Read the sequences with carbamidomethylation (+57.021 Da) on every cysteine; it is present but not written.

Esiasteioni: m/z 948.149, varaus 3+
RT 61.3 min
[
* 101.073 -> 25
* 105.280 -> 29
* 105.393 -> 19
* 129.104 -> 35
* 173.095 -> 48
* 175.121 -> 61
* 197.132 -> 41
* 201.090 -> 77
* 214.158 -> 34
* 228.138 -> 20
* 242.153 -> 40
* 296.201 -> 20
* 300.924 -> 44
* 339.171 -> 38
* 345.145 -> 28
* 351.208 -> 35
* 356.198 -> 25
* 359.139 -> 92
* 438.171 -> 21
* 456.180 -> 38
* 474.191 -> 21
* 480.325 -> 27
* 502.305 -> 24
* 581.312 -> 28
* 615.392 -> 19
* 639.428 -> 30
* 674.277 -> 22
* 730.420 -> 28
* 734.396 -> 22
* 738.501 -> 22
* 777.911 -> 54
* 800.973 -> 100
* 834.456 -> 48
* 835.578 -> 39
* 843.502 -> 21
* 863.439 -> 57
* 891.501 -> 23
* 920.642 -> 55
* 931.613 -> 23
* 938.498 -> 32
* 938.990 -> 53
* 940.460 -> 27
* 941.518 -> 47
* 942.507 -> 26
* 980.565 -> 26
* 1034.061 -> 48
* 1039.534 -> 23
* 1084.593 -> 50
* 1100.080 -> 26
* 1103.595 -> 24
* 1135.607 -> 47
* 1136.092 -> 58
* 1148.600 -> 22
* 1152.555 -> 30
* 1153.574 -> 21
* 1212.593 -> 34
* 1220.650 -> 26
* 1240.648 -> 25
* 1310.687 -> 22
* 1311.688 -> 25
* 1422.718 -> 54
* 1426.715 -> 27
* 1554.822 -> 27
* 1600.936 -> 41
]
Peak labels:
175.121 → y(1) +R
502.305 → y(4) +IVD
615.392 → y(5) +I
730.420 → y(6) +D
843.502 → y(7) +L
980.565 → y(8) +H
734.396 → y(13)(2+)
1554.822 → y(14) +S
777.911 → y(14)(2+)
834.456 → y(15)(2+) +I
941.518 → y(17)(2+) +TI
1034.061 → y(19)(2+) +GQ
1084.593 → y(20)(2+) +T
201.090 → b(2) +AE
674.277 → b(6)
173.095 → a(2)
345.145 → int(TDQ)
474.191 → int(ETDQ)
101.073 → Imm-Q
Possible peptides:
1. AETDQETGQTIISGMGELHLDIIVDR isolated at M+1 (0.90)
PTMs: none
Formula: C119H197N33O45S
Monoisotopic mass: 2840.3862 Da
Intensity explained: 31%
Bond coverage: 13 of 25
Order not shown by the fragments: A1-E2, T3-E6, G8-Q9, T10-I11, G14-L18, I23-D25

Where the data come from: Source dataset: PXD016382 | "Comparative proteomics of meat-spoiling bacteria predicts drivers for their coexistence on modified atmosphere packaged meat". Conditions of this sample: material: bacterial cells; medium: meat simulation medium; time: exponential growth phase. Enzyme used for proteolysis: trypsin. Tandem mass spectra were obtained on Q Exactive HF-X by means of HCD fragmentation.